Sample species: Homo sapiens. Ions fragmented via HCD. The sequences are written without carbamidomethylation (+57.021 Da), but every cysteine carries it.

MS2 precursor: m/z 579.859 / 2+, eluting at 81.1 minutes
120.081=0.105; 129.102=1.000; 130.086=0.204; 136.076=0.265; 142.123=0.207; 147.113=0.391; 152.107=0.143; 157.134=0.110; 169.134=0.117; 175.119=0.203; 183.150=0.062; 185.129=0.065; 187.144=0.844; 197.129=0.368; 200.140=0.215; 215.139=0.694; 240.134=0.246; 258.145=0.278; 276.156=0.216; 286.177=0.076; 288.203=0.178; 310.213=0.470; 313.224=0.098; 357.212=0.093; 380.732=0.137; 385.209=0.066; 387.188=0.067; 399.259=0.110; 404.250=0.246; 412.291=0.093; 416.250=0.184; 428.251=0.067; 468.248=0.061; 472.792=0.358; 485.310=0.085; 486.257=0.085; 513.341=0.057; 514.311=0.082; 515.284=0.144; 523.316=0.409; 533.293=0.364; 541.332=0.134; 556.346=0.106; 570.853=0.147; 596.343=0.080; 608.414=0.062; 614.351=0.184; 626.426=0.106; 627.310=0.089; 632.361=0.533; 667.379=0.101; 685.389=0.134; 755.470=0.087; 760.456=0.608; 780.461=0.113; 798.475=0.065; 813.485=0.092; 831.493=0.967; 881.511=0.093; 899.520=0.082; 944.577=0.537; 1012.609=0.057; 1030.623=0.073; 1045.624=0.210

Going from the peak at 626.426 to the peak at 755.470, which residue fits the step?
The peaks are 129.044 apart, matching glutamate (E) with residue mass 129.043.

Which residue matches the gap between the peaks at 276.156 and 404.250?
Measured gap 128.094 versus residue mass 128.095: a match to lysine (K).

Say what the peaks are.
m/z 147.113: y1
m/z 276.156: y2
m/z 404.250: y3
m/z 533.293: y4
m/z 632.361: y5
m/z 760.456: y6
m/z 380.732: y6 2+
m/z 831.493: y7
m/z 416.250: y7 2+
m/z 944.577: y8
m/z 472.792: y8 2+
m/z 1045.624: y9
m/z 523.316: y9 2+
m/z 215.139: b2
m/z 399.259: b4
m/z 626.426: b6
m/z 755.470: b7
m/z 1012.609: b9
m/z 129.102: y1-H2O
m/z 130.086: y1-NH3
m/z 258.145: y2-H2O
m/z 515.284: y4-H2O
m/z 614.351: y5-H2O
m/z 813.485: y7-H2O
m/z 514.311: y9-H2O 2+
m/z 197.129: b2-H2O
m/z 310.213: b3-H2O
m/z 608.414: b6-H2O
m/z 187.144: a2
m/z 570.853: prec-H2O 2+
m/z 157.134: int LA-CO
m/z 185.129: int LA
m/z 200.140: int AK
m/z 286.177: int TLA
m/z 313.224: int LAK
m/z 357.212: int KVE
m/z 387.188: int EKE
m/z 412.291: int LAKV
m/z 428.251: int AKVE
m/z 485.310: int KVEK
m/z 486.257: int VEKE

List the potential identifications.
LTLAKVEKEK (prob. 0.99)

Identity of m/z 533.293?
That peak, m/z 533.293, is y4: the last 4 residues (EKEK), charge 1+.

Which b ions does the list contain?
b2, b4, b6, b7 and b9.